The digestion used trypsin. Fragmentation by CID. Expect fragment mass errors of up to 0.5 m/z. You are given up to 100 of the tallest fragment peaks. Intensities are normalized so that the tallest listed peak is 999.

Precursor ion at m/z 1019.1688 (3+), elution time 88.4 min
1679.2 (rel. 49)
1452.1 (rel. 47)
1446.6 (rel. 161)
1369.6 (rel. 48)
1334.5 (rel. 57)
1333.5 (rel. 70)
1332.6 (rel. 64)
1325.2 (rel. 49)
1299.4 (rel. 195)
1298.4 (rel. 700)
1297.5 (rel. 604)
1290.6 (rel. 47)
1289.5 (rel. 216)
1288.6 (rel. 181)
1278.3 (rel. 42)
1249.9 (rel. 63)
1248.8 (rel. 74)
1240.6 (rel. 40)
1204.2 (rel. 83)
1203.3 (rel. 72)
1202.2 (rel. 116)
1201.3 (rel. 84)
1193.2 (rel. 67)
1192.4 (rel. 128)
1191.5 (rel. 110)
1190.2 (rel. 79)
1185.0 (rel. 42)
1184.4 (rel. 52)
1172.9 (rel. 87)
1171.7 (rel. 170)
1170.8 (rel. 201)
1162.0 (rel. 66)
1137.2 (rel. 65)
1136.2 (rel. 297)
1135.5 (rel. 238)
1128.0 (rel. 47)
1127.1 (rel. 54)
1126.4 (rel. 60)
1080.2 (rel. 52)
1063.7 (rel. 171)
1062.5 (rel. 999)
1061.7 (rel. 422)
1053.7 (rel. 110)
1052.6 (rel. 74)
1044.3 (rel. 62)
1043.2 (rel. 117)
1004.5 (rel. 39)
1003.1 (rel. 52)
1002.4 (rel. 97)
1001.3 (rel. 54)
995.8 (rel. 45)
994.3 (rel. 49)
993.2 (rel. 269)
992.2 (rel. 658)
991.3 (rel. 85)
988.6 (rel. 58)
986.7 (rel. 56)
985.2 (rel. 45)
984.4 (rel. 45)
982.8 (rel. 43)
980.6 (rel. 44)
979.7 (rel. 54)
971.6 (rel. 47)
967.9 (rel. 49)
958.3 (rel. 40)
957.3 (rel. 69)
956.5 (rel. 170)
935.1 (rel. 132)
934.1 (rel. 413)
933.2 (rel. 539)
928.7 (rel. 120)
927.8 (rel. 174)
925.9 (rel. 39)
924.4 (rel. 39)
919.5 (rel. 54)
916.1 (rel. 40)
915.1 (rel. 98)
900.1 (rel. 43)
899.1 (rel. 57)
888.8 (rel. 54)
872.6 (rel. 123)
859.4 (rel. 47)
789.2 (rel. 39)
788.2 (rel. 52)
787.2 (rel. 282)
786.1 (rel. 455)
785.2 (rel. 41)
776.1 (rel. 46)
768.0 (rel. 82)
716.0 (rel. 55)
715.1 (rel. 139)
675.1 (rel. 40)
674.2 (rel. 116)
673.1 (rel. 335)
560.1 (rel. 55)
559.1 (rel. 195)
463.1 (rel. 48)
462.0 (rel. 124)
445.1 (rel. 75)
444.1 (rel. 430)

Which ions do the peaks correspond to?
444.1 y4, 673.1 y6 +ND, 956.5 y9 +GLL, 1043.2 y10 +S, 927.8 y17^2+, 1061.7 y20^2+ +PGN, 1170.8 y22^2+ +AF, 1297.5 y25^2+ +PGV, 462.0 b5, 715.1 b8 +PGV, 1201.3 b13, 1298.4 b14 +P, 1192.4 b24^2+, 1288.6 y25-18^2+, 1184.4 b13-17, 1002.4 a11, 559.1 y5 or b6, 786.1 b9 or y7, 933.2 b10 or b19^2+, 1135.5 y21^2+ or b23^2+, 445.1 y4 M+1, 463.1 b5 M+1, 674.2 y6 M+1, 716.0 b8 M+1, 957.3 y9 M+1, 1044.3 y10 M+1, 1299.4 b14 M+1

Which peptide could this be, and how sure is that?
* TAFAAPGVAFPGNPFDFSAM(ox)SGLLNDPSIK, almost certain

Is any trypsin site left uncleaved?
There are none.

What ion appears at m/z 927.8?
m/z 927.8 is assigned as y17^2+, that is, the last 17 residues (PFDFSAMSGLLNDPSIK), charge 2+.

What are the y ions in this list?
y4, y6, y9, y10, y17, y20, y22 and y25.